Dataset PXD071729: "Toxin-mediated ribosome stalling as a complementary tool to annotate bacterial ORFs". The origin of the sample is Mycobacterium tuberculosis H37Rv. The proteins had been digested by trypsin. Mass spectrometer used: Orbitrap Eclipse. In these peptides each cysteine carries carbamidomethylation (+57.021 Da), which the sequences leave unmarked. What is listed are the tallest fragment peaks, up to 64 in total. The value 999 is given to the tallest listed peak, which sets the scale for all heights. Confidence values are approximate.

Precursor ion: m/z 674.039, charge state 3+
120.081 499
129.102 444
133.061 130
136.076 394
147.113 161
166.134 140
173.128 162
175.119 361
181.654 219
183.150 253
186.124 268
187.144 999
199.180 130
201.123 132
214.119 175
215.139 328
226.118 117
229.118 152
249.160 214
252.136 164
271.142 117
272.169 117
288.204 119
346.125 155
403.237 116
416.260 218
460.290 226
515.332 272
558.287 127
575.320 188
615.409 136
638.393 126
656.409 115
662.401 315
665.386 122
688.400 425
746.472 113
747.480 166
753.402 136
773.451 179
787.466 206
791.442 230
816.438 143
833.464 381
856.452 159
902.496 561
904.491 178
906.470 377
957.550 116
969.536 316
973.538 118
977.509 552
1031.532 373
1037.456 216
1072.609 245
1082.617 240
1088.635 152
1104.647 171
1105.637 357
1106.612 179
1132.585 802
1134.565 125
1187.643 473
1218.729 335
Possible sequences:
1) VNGVVGHGIPIADEFVQIR (very strong)
Modifications: none; Chemical formula: C91H146N26O26; Calculated mass: 2019.0902 Da; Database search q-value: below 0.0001; Source protein: Uncharacterized oxidoreductase Rv2900c (Rv2900c, P9WJP9); Location: 284-302; Measured neutral mass: 2019.095 Da; Stretches of unproven order: V1-N2, V4-I9, P10-I11
Marked peaks: y_8 (977.509) | immonium F (120.081) | y_10 (1187.643) | b_9 (833.464) | y_7 (906.470) | y_1 (175.119) | y_5 (662.401) | y_4 (515.332) | a_2 (186.124) | y_6 (791.442) | y_3 (416.260) | b_2 (214.119) | b_9-NH3 (816.438) | y_2 (288.204) | b_3 (271.142)